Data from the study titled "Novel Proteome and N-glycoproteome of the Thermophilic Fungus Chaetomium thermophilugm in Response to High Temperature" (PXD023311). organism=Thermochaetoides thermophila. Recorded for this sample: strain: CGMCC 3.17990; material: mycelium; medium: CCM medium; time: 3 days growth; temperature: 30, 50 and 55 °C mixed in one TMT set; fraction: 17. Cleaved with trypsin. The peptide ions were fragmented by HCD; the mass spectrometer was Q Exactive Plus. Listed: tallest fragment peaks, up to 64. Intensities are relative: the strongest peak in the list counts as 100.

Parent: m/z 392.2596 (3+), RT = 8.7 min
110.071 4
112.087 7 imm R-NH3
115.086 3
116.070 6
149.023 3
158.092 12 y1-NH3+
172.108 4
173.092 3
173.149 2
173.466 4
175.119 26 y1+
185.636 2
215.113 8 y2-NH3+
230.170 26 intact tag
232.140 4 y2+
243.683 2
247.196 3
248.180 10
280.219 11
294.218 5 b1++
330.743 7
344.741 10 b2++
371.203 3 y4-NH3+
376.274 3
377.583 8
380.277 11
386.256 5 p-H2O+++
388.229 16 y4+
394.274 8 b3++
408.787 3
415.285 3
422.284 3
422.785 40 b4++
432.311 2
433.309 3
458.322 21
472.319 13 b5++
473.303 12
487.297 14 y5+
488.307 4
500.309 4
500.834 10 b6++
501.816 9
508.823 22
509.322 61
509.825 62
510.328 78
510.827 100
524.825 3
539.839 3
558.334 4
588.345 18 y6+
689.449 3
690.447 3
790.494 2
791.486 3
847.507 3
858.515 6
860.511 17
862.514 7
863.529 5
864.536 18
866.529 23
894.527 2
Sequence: (+229.16)-K(+229.16)TVGVGR (confidence 99%)
Modifications: a TMT 6/10/11-plex tag on the N-terminus and a TMT 6/10/11-plex tag on K1 | Chemical formula: C46[13C]8H97N13[15N]2O13 | Theoretical neutral mass: 1173.7599 Da | Precursor mass error: -2.5 ppm | Matched intensity: 28% | Backbone bonds with an ion: 6 of 6 | Protein match: 40S ribosomal protein S19-like protein (CTHT_0071200, G0SFK8) | Residues: 69-75 | Taxon: Chaetomium thermophilum | Neutral mass: 1173.757 Da